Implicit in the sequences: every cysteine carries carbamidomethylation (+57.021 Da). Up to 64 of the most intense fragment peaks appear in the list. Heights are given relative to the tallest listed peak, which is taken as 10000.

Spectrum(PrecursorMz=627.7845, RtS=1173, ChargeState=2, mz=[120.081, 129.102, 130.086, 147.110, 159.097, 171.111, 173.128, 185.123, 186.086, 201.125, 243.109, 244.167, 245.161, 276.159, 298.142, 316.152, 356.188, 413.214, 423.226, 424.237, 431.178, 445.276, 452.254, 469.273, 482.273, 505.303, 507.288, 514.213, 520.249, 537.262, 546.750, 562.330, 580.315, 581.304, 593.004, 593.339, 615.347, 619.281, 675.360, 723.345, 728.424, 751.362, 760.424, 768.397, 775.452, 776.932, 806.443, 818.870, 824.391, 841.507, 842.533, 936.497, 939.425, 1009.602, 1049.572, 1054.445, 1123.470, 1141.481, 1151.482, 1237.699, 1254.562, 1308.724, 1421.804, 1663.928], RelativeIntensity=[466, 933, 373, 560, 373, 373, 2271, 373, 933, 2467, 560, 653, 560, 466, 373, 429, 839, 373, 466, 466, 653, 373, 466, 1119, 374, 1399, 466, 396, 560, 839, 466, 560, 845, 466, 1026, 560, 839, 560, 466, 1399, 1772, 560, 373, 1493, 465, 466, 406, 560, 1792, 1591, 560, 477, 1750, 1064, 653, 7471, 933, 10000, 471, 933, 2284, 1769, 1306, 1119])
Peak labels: 120.081 (immonium F), 129.102 (y1-H2O), 130.086 (y1-NH3), 147.110 (y1), 173.128 (a2), 201.125 (b2), 276.159 (y2), 298.142 (b3-H2O), 316.152 (b3), 423.226 (y3), 431.178 (b4), 514.213 (b5-H2O), 520.249 (y4-NH3), 537.262 (y4), 619.281 (precursor-NH3++), 723.345 (y5), 824.391 (y6), 939.425 (y7), 1054.445 (y8), 1123.470 (y9-H2O), 1141.481 (y9), 1254.562 (precursor)
Possible sequences:
- ISDDTWNFEK (almost certain)
Modifications: none | Elemental formula: C56H79N13O20 | Theoretical neutral mass: 1253.5564 Da | Intensity explained: 55% | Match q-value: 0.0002 | Observed mass: 1253.554 Da | Order not fixed by the main ion series: none

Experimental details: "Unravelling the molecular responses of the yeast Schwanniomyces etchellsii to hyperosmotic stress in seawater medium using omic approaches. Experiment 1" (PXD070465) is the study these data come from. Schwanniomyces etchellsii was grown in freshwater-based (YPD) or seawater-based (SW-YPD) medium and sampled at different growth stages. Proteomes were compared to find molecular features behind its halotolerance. Sample details: organism: Schwanniomyces etchellsii; strain: CECT 11406; material: yeast cells. The sample was digested using trypsin. The measurements were made on TripleTOF 6600+.